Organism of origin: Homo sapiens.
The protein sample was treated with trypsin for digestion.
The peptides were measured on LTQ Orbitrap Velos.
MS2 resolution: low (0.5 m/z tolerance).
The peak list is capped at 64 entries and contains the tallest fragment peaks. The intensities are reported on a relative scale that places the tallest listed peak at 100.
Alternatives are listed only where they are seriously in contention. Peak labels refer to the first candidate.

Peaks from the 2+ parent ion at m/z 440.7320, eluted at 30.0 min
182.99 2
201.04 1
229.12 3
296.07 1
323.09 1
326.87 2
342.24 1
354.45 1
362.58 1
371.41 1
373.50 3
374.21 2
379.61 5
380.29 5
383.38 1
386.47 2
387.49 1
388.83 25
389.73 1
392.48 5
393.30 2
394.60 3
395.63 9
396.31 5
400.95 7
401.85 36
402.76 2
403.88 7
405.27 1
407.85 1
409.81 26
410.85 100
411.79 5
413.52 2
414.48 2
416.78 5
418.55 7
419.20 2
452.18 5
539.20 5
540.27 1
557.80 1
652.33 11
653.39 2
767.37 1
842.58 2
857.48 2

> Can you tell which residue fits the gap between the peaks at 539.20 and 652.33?
The two peaks differ by 113.13; this matches leucine or isoleucine (L/I), residue mass 113.08.

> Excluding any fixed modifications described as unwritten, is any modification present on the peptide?
No, none to report.

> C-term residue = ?
It is arginine (R).

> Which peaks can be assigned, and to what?
452.18: y3, 539.20: y4, 652.33: y5, 229.12: b2, 540.27: y4 13C, 653.39: y5 13C

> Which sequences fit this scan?
1. LDLSYNR, 95%

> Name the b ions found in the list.
b2.

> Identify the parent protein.
Leucine-rich repeat-containing protein 3 (LRRC3, Q9BY71), residues 118 to 124 (shared; other genes: 2).

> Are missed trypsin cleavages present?
None present.